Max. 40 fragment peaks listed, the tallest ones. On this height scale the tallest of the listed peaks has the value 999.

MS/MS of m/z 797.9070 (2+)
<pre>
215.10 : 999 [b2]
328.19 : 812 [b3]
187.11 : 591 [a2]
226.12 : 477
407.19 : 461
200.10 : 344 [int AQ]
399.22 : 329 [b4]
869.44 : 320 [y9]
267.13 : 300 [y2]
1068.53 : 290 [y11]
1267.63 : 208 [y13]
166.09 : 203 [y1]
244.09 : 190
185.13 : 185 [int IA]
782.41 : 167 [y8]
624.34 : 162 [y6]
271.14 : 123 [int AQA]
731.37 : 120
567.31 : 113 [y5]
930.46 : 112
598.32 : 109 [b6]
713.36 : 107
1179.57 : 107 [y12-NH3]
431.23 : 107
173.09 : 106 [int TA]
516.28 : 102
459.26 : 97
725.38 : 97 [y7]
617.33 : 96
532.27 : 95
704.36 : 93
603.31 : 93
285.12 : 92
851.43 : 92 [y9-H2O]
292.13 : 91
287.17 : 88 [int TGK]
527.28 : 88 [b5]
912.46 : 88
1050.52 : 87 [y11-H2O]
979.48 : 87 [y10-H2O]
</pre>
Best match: DVIAQAQSGTGKTATF (99%)
Chemical formula: C68H111N19O25; Bonds covered: 12 of 15; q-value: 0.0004; Measured neutral mass: 1593.799 Da; Order taken from the database: D1-V2, K12-A14

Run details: The specimen is from Caenorhabditis elegans. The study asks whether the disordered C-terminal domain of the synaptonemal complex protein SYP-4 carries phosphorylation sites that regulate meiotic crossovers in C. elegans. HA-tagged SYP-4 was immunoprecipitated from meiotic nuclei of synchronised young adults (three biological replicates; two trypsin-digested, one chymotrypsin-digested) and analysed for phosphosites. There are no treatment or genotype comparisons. Recorded for this sample: strain: syp-4::ha(ie29); gfp::cosa-1(meIs8); genotype: HA-tagged SYP-4, GFP-tagged COSA-1; material: meiotic nuclei from germline; time: young adult (48 hours after L1); medium: peptone-enriched nematode growth medium with E. coli OP50; treatment: bait: anti-HA antibody (SYP-4::HA); extract: anti-HA immunoprecipitation, in-gel digestion. Digestion: chymotrypsin.